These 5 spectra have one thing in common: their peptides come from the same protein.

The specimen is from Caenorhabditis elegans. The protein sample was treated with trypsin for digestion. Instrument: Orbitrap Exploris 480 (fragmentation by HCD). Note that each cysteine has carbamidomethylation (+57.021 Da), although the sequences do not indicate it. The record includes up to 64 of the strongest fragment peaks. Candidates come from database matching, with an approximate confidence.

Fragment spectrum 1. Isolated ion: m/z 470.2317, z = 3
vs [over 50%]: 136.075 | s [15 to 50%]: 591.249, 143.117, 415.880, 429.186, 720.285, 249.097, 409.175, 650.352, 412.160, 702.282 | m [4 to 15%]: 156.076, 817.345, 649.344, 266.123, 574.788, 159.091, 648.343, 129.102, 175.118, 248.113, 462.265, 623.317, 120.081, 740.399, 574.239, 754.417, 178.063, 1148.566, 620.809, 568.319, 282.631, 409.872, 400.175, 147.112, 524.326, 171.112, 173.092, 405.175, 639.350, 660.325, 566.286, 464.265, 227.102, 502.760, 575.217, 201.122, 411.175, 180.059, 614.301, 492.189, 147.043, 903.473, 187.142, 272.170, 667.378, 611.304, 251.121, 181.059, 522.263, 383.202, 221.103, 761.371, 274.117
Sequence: YPGSTYTDHVIR
Estimated probability: 0.99
Fragment assignments: imm Y = 136.08; y(1) = 175.12; b(4) = 405.18; y(11) 3+ = 415.88; y(8) 2+ = 502.76; y(4) = 524.33; y(10) 2+ = 574.79; y(11)-H2O 2+ = 614.30; y(11) 2+ = 623.32; y(5) = 639.35; y(6) = 740.40; y(7) = 903.47; y(10) = 1148.57

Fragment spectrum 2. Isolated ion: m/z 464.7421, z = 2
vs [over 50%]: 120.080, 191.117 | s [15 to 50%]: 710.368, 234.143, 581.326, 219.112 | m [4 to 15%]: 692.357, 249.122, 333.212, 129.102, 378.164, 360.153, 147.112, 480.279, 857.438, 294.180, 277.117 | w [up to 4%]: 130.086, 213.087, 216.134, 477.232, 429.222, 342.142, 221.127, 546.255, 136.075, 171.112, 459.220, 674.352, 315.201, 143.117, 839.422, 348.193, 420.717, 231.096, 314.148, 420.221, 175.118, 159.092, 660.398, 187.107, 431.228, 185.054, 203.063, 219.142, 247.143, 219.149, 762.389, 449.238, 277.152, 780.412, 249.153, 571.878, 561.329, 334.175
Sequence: AFETFVSK
Estimated probability: 0.99
Fragment assignments: imm F = 120.08; y(1)-H2O = 129.10; y(1)-NH3 = 130.09; y(1) = 147.11; internal VS = 187.11; a(2) = 191.12; internal ET-H2O = 213.09; y(2)-H2O = 216.13; b(2) = 219.11; internal FV-CO = 219.15; internal TF-CO = 221.13; internal ET = 231.10; y(2) = 234.14; internal FV = 247.14; internal TF = 249.12; internal FE = 277.12; y(3)-H2O = 315.20; y(3) = 333.21; internal FVS = 334.18; internal TFV = 348.19; internal FET-H2O = 360.15; internal FET = 378.16; y(7) 2+ = 429.22; internal ETFV = 477.23; y(4) = 480.28; y(5) = 581.33; y(6)-H2O = 692.36; y(6) = 710.37; y(7)-H2O = 839.42; y(7) = 857.44

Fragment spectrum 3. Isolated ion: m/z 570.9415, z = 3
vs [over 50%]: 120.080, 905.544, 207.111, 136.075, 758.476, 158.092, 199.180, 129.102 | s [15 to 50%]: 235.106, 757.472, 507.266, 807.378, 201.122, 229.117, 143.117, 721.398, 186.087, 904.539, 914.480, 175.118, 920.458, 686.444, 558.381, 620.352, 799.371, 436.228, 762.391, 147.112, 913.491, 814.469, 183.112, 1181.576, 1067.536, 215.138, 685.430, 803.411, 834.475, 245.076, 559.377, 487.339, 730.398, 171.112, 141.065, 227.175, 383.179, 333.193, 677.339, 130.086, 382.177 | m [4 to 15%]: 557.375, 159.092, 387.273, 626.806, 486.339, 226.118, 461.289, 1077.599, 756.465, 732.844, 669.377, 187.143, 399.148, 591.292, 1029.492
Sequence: LDETANFLCADKWK
Estimated probability: 0.99
Fragment assignments: imm F = 120.08; y(1)-H2O = 129.10; y(1)-NH3 = 130.09; y(1) = 147.11; imm W = 159.09; a(2) = 201.12; b(2) = 229.12; y(2) = 333.19; y(3) = 461.29; y(9) 2+ = 591.29; y(10) 2+ = 626.81; y(11) 2+ = 677.34; y(12)-H2O 2+ = 732.84; y(13) 2+ = 799.37; y(6) = 807.38; y(7) = 920.46; y(8) = 1067.54; y(9) = 1181.58

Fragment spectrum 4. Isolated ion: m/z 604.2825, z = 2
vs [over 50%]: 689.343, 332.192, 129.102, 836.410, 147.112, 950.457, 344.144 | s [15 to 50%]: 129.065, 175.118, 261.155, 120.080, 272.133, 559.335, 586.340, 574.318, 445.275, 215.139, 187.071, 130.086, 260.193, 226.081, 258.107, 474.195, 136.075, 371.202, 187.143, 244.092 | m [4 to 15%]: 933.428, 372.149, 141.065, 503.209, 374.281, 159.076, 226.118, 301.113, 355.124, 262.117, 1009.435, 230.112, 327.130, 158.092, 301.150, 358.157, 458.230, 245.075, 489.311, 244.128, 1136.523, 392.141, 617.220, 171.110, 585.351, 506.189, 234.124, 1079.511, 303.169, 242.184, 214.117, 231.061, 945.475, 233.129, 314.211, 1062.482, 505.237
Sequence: AGENFDEIANK
Estimated probability: 0.99
Fragment assignments: imm F = 120.08; b(2) = 129.07; y(1)-H2O = 129.10; y(1)-NH3 = 130.09; y(1) = 147.11; internal GE-CO = 159.08; internal GE = 187.07; internal EN-H2O = 226.08; a(3) = 230.11; internal NF-CO = 234.12; internal EN = 244.09; y(2)-NH3 = 244.13; internal DE = 245.08; b(3) = 258.11; y(2) = 261.16; internal NF = 262.12; internal GEN = 301.11; y(3) = 332.19; b(4)-NH3 = 355.12; internal DEI = 358.16; b(4) = 372.15; internal FDE = 392.14; y(4) = 445.28; internal ENFD = 506.19; y(5) = 574.32; b(6)-NH3 = 617.22; y(6) = 689.34; y(7) = 836.41; y(8)-NH3 = 933.43; y(8) = 950.46; y(10) = 1136.52

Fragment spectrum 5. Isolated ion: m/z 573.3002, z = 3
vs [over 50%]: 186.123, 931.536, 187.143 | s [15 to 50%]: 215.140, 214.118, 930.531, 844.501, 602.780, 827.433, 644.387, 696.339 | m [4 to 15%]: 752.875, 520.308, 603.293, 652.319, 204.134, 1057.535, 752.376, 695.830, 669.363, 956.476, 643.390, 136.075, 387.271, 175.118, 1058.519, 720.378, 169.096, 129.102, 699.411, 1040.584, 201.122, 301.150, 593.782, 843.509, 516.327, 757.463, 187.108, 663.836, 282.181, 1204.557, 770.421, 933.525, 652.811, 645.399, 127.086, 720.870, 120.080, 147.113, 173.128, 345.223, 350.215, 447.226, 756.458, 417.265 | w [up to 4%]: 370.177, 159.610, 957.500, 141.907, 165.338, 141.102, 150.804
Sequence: TLLSVM[+15.9949]TEGTPRPDGK
Estimated probability: 0.99
Fragment assignments: y(1)-H2O = 129.10; y(1) = 147.11; y(2)-H2O = 186.12; y(2)-NH3 = 187.11; a(2) = 187.14; y(2) = 204.13; b(2) = 215.14; y(3)-H2O = 301.15; internal LSVM[+15.9949] = 447.23; y(11)-H2O 2+ = 593.78; y(11) 2+ = 602.78; y(12) 2+ = 652.32; y(13)-CH4SO 2+ = 663.84; y(6) = 669.36; y(13) 2+ = 695.83; y(14)-CH4SO 2+ = 720.38; y(14) 2+ = 752.38; y(14) 2+ 13C = 752.88; y(7) = 770.42; y(8) = 827.43; y(9) = 956.48; y(10) = 1057.54; y(11) = 1204.56

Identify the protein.
Probable ATP-citrate synthase (acly-1, P53585).

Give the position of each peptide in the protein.
AGENFDEIANK (35-45), LDETANFLCADKWK (222-235), TLLSVMTEGTPRPDGK (333-348), AFETFVSK (372-379), YPGSTYTDHVIR (692-703).

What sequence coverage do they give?
Sequence coverage: 61/1106 residues, 6%.